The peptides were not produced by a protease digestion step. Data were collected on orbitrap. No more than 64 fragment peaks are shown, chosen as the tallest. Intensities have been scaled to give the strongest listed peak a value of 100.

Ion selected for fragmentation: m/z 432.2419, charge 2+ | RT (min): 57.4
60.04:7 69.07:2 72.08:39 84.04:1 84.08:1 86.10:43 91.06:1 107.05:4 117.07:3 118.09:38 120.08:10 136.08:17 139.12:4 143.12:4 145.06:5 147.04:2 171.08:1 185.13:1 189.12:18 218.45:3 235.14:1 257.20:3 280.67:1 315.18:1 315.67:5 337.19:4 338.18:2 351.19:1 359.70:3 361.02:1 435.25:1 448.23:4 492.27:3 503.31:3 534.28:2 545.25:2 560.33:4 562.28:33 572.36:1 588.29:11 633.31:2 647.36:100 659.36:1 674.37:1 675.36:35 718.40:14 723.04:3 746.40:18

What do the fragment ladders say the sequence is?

At charge 2+, a precursor m/z of 432.2419 gives a neutral mass of 862.469 Da.

The y series is read from the C-terminus and starts from water plus a proton (19.018):
y1 118.09: +99.07 = V
y2 189.12: +71.03 = A
y? 572.36: +383.24 = a gap that this step does not resolve
Last y ion to whole peptide (MH+): 291.12 = maybe Q + Y; order not shown

In the b series, reading runs from the N-terminus and begins at a proton (1.007):
b2 145.06: +144.05 = maybe G + S; order not shown
b4 448.23: +303.17 = maybe F + R; order not shown
b5 562.28: +114.05 = N
b6 675.36: +113.08 = L/I
b7 746.40: +71.04 = A
Taking water and the last b ion from MH+ leaves 99.07 = V

Joining the ladders at b 145.06 and y 572.36: 147.06 = F
Joining the ladders at b 448.23 and y 572.36: 156.11 = R

The steps fix <gap 144.05>FRNLAV, where a mass stands for residues that they leave open. Any L could be I.

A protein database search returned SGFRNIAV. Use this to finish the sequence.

The gap of 144.05 is SG, calculated 144.053.
Peptide mass: 862.466 Da (calculated).

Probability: 98%
Annotated peaks:
| m/z | ion |
|---|---|
| 60.04 | a1 |
| 72.08 | imm(V) |
| 86.10 | imm(L/I) |
| 117.07 | a2 |
| 118.09 | y1 |
| 120.08 | imm(F) |
| 145.06 | b2 |
| 185.13 | internal IA |
| 189.12 | y2 |
| 338.18 | b6^2 |
| 448.23 | b4 |
| 534.28 | a5 |
| 545.25 | b5-17 |
| 562.28 | b5 |
| 572.36 | y5 |
| 647.36 | a6 |
| 675.36 | b6 |
| 718.40 | a7 |
| 746.40 | b7 |